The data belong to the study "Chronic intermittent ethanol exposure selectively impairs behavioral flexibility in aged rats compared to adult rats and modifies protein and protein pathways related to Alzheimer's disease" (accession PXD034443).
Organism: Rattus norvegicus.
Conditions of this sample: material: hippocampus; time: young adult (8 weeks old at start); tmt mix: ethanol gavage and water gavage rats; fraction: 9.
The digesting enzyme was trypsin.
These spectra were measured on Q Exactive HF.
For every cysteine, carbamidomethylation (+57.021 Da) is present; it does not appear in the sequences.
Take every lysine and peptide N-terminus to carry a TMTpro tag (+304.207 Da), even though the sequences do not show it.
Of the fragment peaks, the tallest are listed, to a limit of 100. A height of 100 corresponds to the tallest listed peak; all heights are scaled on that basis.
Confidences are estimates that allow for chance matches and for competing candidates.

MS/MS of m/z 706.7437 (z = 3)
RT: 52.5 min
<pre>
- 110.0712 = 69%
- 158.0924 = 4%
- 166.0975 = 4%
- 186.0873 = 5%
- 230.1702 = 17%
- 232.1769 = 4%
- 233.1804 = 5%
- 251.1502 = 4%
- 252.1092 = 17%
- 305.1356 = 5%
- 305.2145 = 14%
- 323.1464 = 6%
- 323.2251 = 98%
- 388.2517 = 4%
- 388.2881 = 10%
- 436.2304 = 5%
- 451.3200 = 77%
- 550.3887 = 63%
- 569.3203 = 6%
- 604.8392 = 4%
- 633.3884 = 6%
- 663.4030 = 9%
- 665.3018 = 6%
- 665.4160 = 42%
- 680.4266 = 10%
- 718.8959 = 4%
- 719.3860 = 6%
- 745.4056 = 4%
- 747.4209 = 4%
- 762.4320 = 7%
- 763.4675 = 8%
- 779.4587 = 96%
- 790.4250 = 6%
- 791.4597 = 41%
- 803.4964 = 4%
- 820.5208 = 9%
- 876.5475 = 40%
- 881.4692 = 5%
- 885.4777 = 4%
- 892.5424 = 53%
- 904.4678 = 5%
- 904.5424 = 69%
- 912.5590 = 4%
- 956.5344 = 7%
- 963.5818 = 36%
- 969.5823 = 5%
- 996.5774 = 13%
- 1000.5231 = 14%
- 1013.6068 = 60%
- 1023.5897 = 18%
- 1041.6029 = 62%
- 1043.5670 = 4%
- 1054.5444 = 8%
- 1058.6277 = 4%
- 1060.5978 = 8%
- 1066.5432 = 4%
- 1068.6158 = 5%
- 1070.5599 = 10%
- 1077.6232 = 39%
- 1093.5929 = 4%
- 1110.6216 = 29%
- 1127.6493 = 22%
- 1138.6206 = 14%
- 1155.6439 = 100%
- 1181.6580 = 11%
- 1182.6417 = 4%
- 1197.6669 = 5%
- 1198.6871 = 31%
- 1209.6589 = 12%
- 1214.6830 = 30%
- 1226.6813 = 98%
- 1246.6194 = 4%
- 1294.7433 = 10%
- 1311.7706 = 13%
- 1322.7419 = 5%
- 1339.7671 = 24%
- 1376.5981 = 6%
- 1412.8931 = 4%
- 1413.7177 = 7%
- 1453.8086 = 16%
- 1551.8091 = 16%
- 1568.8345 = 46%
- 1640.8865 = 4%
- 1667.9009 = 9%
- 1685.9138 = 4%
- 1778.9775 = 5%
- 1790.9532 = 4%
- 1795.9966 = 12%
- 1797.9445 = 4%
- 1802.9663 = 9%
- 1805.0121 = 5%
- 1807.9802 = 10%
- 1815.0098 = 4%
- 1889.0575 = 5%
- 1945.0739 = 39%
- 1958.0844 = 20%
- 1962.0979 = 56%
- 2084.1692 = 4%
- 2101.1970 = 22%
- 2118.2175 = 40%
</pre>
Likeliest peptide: TGLSQLHNALNDVK
Conf.: high
Competing matches: none found
Theoretical neutral mass: 2117.2090 Da
Protein: Exocyst complex component 3 (Exoc3, Q62825)
Order not fixed by the main ion series: T1-S4
Annotated peaks: 110.0712: immonium H | 158.0924: NA-CO internal | 186.0873: NA internal | 251.1502: LH internal | 252.1092: HN internal | 305.2145: whole tag | 323.1464: HNA internal | 436.2304: LHNA internal | 451.3200: y1 | 550.3887: y2 | 569.3203: b8-H2O++ | 604.8392: b9-H2O++ | 663.4030: b4 | 665.4160: y3 | 718.8959: b11-NH3++ | 762.4320: y4-NH3 | 763.4675: a5 | 779.4587: y4 | 791.4597: b5 | 876.5475: a6 | 892.5424: y5 | 904.5424: b6 | 963.5818: y6 | 1013.6068: a7 | 1023.5897: b7-H2O | 1041.6029: b7 | 1060.5978: y7-NH3 | 1077.6232: y7 | 1127.6493: a8 | 1138.6206: b8-NH3 | 1155.6439: b8 | 1198.6871: a9 | 1209.6589: b9-NH3 | 1214.6830: y8 | 1226.6813: b9 | 1311.7706: a10 | 1322.7419: b10-NH3 | 1339.7671: b10 | 1453.8086: b11 | 1551.8091: b12-NH3 | 1568.8345: b12 | 1667.9009: b13 | 2118.2175: prec